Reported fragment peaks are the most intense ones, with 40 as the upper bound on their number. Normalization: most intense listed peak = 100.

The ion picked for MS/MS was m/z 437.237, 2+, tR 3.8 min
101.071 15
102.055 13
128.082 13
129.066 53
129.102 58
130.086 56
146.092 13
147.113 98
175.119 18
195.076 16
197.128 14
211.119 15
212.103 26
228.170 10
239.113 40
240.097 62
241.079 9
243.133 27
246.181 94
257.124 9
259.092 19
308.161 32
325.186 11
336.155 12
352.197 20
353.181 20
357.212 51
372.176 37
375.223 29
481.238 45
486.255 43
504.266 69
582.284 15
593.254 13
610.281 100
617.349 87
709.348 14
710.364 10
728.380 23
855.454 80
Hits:
1. QQLEEVK [0.99]
Explained intensity: 75%; Backbone bonds with an ion: 5 of 6; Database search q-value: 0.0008; Neutral mass: 872.459 Da
Peak annotations: b5-H2O (610.281) | y1 (147.113) | y2 (246.181) | y5 (617.349) | y4 (504.266) | b2-NH3 (240.097) | y1-H2O (129.102) | y1-NH3 (130.086) | y3-H2O (357.212) | b4-H2O (481.238) | y4-H2O (486.255) | b2-H2O (239.113) | int LEE (372.176) | y3 (375.223) | int LE (243.133) | y6-NH3 (728.380) | b3-NH3 (353.181) | b3-H2O (352.197) | int EE (259.092) | a1 (101.071) | b6-H2O (709.348) | immonium E (102.055) | y2-H2O (228.170) | b2 (257.124)

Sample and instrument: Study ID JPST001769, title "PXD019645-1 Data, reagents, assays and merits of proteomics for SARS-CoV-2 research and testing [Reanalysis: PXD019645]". Proteins were digested with trypsin. The instrument was Orbitrap Fusion Lumos.